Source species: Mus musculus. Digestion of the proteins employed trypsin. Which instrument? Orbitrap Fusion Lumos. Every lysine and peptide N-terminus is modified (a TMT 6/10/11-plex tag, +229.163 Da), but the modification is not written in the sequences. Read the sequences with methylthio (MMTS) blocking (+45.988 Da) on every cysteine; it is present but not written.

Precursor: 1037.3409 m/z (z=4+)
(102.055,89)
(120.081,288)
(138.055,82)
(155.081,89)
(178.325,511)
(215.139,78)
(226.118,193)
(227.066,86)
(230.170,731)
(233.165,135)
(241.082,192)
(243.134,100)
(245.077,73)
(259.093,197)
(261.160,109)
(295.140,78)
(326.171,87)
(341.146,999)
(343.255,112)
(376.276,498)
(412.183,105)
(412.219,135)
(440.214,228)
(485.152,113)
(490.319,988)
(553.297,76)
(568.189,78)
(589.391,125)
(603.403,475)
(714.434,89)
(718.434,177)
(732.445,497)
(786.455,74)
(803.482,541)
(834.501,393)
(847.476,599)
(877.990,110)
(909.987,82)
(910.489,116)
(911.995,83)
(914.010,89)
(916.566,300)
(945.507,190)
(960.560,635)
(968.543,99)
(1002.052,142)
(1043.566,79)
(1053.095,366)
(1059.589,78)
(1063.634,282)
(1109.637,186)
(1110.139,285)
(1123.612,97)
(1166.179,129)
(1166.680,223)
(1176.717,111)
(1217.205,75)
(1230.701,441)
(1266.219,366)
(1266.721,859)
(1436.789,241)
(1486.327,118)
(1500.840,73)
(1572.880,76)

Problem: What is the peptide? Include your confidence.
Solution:
* LFVEEIPVEIIRPPQDILEAPGADVIFLAELNK 0.99

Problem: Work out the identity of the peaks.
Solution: int. PQD = 341.146 | b_2 = 490.319 | b_20^2 13C = 1266.721 | intact tag = 230.170 | b_6 = 960.560 | b_5 = 847.476 | y_5 = 803.482 | y_1 = 376.276 | y_4 = 732.445 | y_3 = 603.403 | b_19^2 = 1230.701 | b_12^2 = 834.501 | b_20^2 = 1266.219 | b_16^2 = 1053.095 | y_6 = 916.566 | Imm-F = 120.081 | b_17^2 13C = 1110.139 | y_7 = 1063.634 | int. PGADV = 440.214 | b_18^2 13C = 1166.680 | int. EE = 259.093 | int. PQ = 226.118 | int. EE-18 = 241.082 | b_17^2 = 1109.637 | b_4 = 718.434 | int. IF-28 = 233.165 | b_18^2 = 1166.179 | b_3 = 589.391 | b_1 = 343.255 | y_8 = 1176.717 | int. IF = 261.160 | int. EI = 243.134 | int. PG = 155.081 | y_4-18 = 714.434 | Imm-E = 102.055 | int. PVE = 326.171 | int. EI-28 = 215.139 | int. PGADVI = 553.297 | y_5-17 = 786.455

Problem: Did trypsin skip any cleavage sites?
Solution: No.